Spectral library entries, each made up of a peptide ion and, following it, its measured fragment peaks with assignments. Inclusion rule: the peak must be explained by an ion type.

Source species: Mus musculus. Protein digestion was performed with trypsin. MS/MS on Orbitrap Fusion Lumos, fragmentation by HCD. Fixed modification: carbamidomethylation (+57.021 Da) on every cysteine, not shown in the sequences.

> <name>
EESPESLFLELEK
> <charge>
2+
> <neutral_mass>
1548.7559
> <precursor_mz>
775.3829
102.055: I = 0.341 "a1+"
120.081: I = 0.928 "immonium F"
129.103: I = 0.325 "y1-H2O+"
147.112: I = 0.338 "y1+"
199.107: I = 0.374 "internal PE-CO"
201.124: I = 0.268 "internal SL"
227.102: I = 0.567 "internal PE"
231.097: I = 0.908 "a2+"
241.082: I = 0.477 "b2-H2O+"
259.092: I = 0.468 "b2+"
261.157: I = 0.301 "internal LF"
276.154: I = 0.292 "y2+"
296.124: I = 0.398 "internal ESP-H2O"
314.133: I = 0.473 "internal ESP"
328.114: I = 0.454 "b3-H2O+"
389.241: I = 0.382 "y3+"
593.820: I = 0.463 "y10-H2O++"
602.824: I = 0.392 "y10++"
603.323: I = 0.414 "y10++ 13C"
631.367: I = 0.394 "y5+"
778.440: I = 0.915 "y6+"
891.513: I = 0.476 "y7+"
978.545: I = 1.000 "y8+"
1204.633: I = 0.981 "y10+"
How sure: very strong, 99%

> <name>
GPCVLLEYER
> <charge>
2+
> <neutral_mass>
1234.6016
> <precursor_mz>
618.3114
102.055: I = 0.256 "immonium E"
127.087: I = 0.294 "a2+"
133.043: I = 0.231 "immonium C(cam)"
136.076: I = 0.714 "immonium Y"
155.082: I = 0.227 "b2+"
175.119: I = 0.775 "y1+"
315.114: I = 0.252 "b3+"
414.182: I = 0.219 "b4+"
467.225: I = 0.161 "y3+"
596.267: I = 0.191 "y4+"
609.303: I = 1.000 "precursor-H2O++"
709.341: I = 0.304 "y5+"
822.442: I = 0.610 "y6+"
921.498: I = 0.165 "y7+"
How sure: strong, 90%

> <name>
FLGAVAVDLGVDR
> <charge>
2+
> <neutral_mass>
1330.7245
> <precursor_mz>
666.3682
120.081: I = 1.000 "immonium F"
158.092: I = 0.029 "y1-NH3+"
171.113: I = 0.060 "internal LG"
175.119: I = 0.282 "y1+"
228.134: I = 0.143 "internal GAV"
233.164: I = 0.726 "a2+"
242.149: I = 0.091 "internal LGA"
261.159: I = 0.287 "b2+"
299.172: I = 0.067 "internal GAVA"
318.181: I = 0.346 "b3+"
341.219: I = 0.023 "internal LGAV"
361.221: I = 0.083 "a4+"
389.217: I = 0.129 "b4+"
446.237: I = 0.126 "y4+"
559.318: I = 0.347 "b6+"
674.345: I = 0.198 "y6+"
773.415: I = 0.241 "b8+"
844.451: I = 0.555 "y8+"
943.517: I = 0.308 "b10+"
1014.547: I = 0.076 "y10+"
1053.553: I = 0.087 "y11-H2O+"
1071.579: I = 0.601 "y11+"
How sure: very strong, 99%

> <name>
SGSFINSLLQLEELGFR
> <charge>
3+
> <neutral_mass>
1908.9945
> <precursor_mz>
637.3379
101.071: I = 0.279 "immonium Q"
102.055: I = 0.112 "immonium E"
117.066: I = 0.035 "a2+"
120.081: I = 0.890 "immonium F"
145.060: I = 0.178 "b2+"
158.093: I = 0.041 "y1-NH3+"
175.119: I = 0.326 "y1+"
201.122: I = 0.060 "internal SL"
202.082: I = 0.065 "internal NS"
214.081: I = 0.045 "b3-H2O+"
214.155: I = 0.053 "internal LQ-CO"
215.139: I = 0.139 "internal LE-CO"
225.123: I = 0.116 "internal LE-H2O"
228.134: I = 0.048 "internal IN"
232.093: I = 0.182 "b3+"
235.106: I = 0.052 "internal SF"
241.082: I = 0.039 "internal EE-H2O"
242.149: I = 0.262 "internal LQ"
243.134: I = 0.150 "internal LE"
259.092: I = 0.055 "internal EE"
297.156: I = 0.134 "internal INS-H2O"
300.155: I = 0.050 "internal ELG"
315.166: I = 0.210 "internal INS"
322.187: I = 0.162 "y2+"
351.166: I = 0.041 "a4+"
354.164: I = 0.056 "internal LEE-H2O"
355.234: I = 0.034 "internal LLQ"
361.150: I = 0.130 "b4-H2O+"
372.178: I = 0.073 "internal LEE"
375.199: I = 0.038 "internal FIN"
379.161: I = 0.234 "b4+"
379.208: I = 0.745 "y3+"
428.250: I = 0.040 "internal INSL"
447.220: I = 0.051 "internal ELGF"
462.234: I = 0.035 "internal SFIN"
474.230: I = 0.122 "b5-H2O+"
487.259: I = 0.123 "y8-H2O++"
487.760: I = 0.130 "y8-H2O++ 13C"
492.296: I = 0.467 "y4+"
603.332: I = 0.053 "y5-H2O+"
606.285: I = 0.055 "b6+"
621.332: I = 0.665 "y5+"
675.309: I = 0.133 "b7-H2O+"
676.300: I = 0.057 "b7-NH3+"
693.320: I = 0.133 "b7+"
732.370: I = 0.066 "y6-H2O+"
733.358: I = 0.074 "y6-NH3+"
750.377: I = 1.000 "y6+"
788.387: I = 0.141 "b8-H2O+"
806.401: I = 0.162 "b8+"
863.460: I = 0.924 "y7+"
903.480: I = 0.039 "y16-NH3++"
919.482: I = 0.068 "b9+"
973.513: I = 0.045 "y8-H2O+"
974.480: I = 0.211 "y8-NH3+"
991.523: I = 0.453 "y8+"
1047.552: I = 0.058 "b10+"
1104.591: I = 0.181 "y9+"
How sure: very strong, 99%